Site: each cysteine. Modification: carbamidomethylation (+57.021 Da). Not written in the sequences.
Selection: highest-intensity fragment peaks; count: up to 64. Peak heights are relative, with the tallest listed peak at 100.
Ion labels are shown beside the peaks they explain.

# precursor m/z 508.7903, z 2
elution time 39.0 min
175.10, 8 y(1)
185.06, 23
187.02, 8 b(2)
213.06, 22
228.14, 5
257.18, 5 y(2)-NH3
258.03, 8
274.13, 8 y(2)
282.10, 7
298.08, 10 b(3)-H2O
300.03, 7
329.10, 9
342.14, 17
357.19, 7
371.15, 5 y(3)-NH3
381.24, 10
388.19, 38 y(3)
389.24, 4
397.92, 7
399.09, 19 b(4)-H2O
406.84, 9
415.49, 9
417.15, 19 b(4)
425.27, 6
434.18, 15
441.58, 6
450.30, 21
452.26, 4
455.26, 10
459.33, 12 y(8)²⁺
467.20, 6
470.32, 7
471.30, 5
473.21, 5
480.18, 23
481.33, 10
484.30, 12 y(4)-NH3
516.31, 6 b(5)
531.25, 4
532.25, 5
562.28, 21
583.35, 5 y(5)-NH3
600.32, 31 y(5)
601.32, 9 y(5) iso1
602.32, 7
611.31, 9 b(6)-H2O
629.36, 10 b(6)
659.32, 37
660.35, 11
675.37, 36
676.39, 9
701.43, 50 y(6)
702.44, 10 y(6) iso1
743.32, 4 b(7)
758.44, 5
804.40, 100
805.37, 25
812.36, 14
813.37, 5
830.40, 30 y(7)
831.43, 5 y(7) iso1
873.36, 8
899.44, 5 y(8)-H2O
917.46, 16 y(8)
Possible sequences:
1. VSETVLNVR | 0.99
Elemental formula: C43H77N13O15
Monoisotopic mass: 1015.5662 Da
Precursor mass error: -0.2 ppm
From protein: Protein kinase (TCDM_03927, V5B2C1)
Residues: 410-418
Species: Trypanosoma cruzi

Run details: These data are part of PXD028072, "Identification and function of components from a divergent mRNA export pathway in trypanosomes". Sampled organism(s): Trypanosoma cruzi Dm28c. The peptides result from digestion with trypsin. The data come from LTQ Orbitrap XL ETD. Expect fragment mass errors of up to 0.5 m/z.